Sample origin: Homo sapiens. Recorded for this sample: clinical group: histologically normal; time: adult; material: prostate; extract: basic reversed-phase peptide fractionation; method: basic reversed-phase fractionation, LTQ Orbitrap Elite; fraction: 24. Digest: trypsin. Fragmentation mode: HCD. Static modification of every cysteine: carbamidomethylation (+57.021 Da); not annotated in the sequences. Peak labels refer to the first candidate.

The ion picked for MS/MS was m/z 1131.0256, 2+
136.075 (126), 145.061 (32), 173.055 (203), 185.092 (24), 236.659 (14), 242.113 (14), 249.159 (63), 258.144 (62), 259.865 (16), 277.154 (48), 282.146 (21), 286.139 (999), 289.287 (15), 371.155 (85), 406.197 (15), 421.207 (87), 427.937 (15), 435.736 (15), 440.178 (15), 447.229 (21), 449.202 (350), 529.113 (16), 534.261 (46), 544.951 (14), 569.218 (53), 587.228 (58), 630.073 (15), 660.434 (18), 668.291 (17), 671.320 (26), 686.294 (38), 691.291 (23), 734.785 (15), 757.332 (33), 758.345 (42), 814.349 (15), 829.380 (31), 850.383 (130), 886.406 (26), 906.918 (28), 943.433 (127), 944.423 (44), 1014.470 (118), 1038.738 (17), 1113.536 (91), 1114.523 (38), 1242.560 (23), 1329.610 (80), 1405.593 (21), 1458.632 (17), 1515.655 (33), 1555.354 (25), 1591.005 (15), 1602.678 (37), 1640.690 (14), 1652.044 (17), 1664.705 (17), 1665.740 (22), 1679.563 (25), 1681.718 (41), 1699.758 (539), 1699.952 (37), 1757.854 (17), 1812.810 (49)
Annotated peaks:
* 136.075 = imm(Y)
* 145.061 = a1
* 173.055 = b1
* 185.092 = internal PS
* 242.113 = internal PSG
* 249.159 = internal LY-CO
* 258.144 = a2
* 277.154 = internal LY
* 286.139 = b2
* 371.155 = internal PSGE
* 421.207 = a3
* 447.229 = y4
* 449.202 = b3
* 534.261 = y5
* 587.228 = internal PSGESE
* 671.320 = y6
* 758.345 = y7
* 829.380 = y8
* 850.383 = y18^2
* 886.406 = y9
* 906.918 = y19^2
* 943.433 = y10
* 1014.470 = y11
* 1113.536 = y12
* 1329.610 = y14
* 1699.758 = y18
Candidates: {"[Carbamyl]-ELYIPSGESEVAGGASHSSGQR": "99%"}
Mods: carbamylation on the N-terminus; Theoretical neutral mass: 2260.0356 Da; From protein: Synemin (SYNM, O15061); Location: 1072-1093; Measured neutral mass: 2260.037 Da; Stretches of unproven order: P5-E8, S9-E10, S19-R22